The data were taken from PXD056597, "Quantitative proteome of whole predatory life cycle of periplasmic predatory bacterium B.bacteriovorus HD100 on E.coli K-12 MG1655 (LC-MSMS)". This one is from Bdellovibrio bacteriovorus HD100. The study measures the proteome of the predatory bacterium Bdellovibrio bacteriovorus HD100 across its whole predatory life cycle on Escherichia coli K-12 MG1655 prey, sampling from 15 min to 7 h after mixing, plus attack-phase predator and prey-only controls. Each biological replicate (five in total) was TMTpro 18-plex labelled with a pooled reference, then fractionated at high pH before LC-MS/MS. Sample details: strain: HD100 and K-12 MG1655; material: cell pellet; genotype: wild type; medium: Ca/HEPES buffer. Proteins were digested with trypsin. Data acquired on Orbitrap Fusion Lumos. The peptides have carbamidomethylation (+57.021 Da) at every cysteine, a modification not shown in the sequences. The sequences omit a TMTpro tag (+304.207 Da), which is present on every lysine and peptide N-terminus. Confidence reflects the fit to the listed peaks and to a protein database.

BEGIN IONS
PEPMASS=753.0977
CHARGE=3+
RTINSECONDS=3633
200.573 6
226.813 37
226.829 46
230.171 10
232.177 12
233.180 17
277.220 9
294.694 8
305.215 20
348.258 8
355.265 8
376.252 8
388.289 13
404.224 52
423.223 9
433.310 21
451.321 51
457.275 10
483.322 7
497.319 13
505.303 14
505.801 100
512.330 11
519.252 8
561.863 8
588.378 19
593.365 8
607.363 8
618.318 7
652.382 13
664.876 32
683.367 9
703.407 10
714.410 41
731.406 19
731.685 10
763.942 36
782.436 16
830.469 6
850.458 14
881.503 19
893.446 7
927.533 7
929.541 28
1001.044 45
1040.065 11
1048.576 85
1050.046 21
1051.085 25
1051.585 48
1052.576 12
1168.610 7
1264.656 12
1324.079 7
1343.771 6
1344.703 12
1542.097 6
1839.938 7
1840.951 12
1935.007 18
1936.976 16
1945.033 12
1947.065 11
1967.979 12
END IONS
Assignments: y(4) 404.224; y(5) 519.252; y(6) 618.318; y(7) 731.406; y(8) 830.469; y(9) 929.541; y(12) 1264.656; b(4)++ 497.319; b(6)++ 607.363; b(7)++ 664.876; b(8)++ 714.410; b(9)++ 763.942; b(12)++ 927.533; cleaved tag 305.215
Best candidate: GKAQGYDVVIVDTAGR (confidence 99%)
Mods: only the fixed ones
Formula: C87[13C]14H167N23[15N]4O30
Calculated monoisotopic mass: 2256.2723 Da
Mass error: -0.5 ppm
Share of listed intensity explained: 24%
Bond coverage: 8 of 15
Species: Bdellovibrio bacteriovorus
Measured neutral mass: 2256.271 Da
Further peaks fit a co-eluting peptide: TYGGVVLNKEESDPPIDHK, charge 4, m/z 753.42; its peaks: y(1) 451.321; y(2) 588.378; b(4) 683.367; y(3) 703.407; b(5) 782.436; b(6) 881.503